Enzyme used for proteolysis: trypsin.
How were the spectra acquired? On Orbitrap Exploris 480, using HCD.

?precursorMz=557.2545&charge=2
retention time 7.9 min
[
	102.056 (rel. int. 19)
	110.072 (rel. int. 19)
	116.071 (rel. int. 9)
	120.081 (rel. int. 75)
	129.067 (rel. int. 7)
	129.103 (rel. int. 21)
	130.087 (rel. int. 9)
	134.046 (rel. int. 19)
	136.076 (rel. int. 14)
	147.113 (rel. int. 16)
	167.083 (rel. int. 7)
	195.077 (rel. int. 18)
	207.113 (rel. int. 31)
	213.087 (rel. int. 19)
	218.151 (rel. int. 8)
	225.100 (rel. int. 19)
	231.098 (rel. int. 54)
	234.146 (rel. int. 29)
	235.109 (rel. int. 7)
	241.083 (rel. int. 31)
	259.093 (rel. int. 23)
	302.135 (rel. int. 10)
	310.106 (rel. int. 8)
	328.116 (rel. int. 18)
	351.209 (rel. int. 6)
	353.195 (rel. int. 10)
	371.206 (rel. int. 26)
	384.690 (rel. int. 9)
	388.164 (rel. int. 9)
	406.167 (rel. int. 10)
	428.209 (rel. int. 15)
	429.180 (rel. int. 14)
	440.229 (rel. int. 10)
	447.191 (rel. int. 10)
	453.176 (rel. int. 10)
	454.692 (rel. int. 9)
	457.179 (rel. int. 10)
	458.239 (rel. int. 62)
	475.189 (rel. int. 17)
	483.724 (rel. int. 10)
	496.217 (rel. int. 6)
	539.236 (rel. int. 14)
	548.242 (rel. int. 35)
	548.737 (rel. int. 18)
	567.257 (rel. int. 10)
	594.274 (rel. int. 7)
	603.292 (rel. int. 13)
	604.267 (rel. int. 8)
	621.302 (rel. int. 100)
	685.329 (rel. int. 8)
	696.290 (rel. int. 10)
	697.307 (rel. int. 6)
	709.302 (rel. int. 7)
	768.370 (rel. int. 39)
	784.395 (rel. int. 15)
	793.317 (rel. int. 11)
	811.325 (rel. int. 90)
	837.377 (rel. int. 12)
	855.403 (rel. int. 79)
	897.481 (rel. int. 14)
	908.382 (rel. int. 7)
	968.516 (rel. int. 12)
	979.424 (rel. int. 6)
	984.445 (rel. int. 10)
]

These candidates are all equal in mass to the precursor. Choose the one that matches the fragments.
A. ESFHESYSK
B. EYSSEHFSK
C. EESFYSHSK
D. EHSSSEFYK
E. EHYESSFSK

C; EESFYSHSK.

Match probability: 90%
Labelled peaks:
m/z 102.056: a1
m/z 110.072: imm H
m/z 120.081: imm F
m/z 129.103: y1-H2O
m/z 130.087: y1-NH3
m/z 136.076: imm Y
m/z 147.113: y1
m/z 207.113: internal SF-CO
m/z 225.100: internal SH
m/z 231.098: a2
m/z 234.146: y2
m/z 235.109: internal SF
m/z 241.083: b2-H2O
m/z 259.093: b2
m/z 328.116: b3-H2O
m/z 353.195: y3-H2O
m/z 371.206: y3
m/z 384.690: y6^2
m/z 388.164: internal YSH
m/z 428.209: y7^2
m/z 440.229: y4-H2O
m/z 458.239: y4
m/z 475.189: b4-H2O
m/z 483.724: y8-H2O^2
m/z 548.242: p-H2O^2
m/z 548.737: p-NH3^2
m/z 603.292: y5-H2O
m/z 621.302: y5
m/z 768.370: y6
m/z 855.403: y7
m/z 984.445: y8
Probably mixed in: DSGVHAEDPAD/2 at m/z 556.73, with y1 134.046, y3 302.135, b5 496.217, b6 567.257, b8 811.325, b9 908.382